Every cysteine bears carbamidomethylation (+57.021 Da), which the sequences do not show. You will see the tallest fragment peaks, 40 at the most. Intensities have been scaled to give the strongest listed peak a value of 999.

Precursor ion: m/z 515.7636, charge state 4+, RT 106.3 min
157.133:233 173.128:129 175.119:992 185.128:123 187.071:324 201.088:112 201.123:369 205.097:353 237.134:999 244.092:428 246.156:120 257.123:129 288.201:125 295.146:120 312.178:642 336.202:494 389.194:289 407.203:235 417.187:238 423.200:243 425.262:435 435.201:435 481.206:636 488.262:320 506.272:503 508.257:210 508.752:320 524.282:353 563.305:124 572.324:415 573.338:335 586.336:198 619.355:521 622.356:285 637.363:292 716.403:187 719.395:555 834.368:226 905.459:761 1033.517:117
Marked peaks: {"y1": 175.119, "y2": 312.178, "y3": 425.262, "y4": 572.324, "y5": 719.395, "y7": 905.459, "y8": 1033.517, "y10³⁺": 407.203, "b2": 237.134, "b3": 336.202, "b5": 524.282, "b6": 637.363, "y2-NH3": 295.146, "y8-H2O²⁺": 508.257, "y8-NH3²⁺": 508.752, "b5-H2O": 506.272, "b6-H2O": 619.355, "int(VT-CO)": 173.128, "int(AD)": 187.071, "int(VT)": 201.123, "int(FG)": 205.097, "int(DQ)": 244.092, "int(GEFF)": 481.206}
Putative IDs:
- VHVTSIFGADQGEFFIHR, 99%
Mods: none; Calculated monoisotopic mass: 2059.0276 Da; Backbone bonds with an ion: 12 of 17; Protein match: Carbonic anhydrase (SPO3715, Q5LM49); Residues the ladder does not order: V1-H2, T4-S5, F7-G8, A9-D10, G12-E13

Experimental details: Species in the dataset: Alteromonas macleodii and Ruegeria pomeroyi DSS-3. The sample: strain: DSS-3; material: cells; medium: acetate. Digestion was done with trypsin. For these measurements the instrument was Orbitrap Fusion.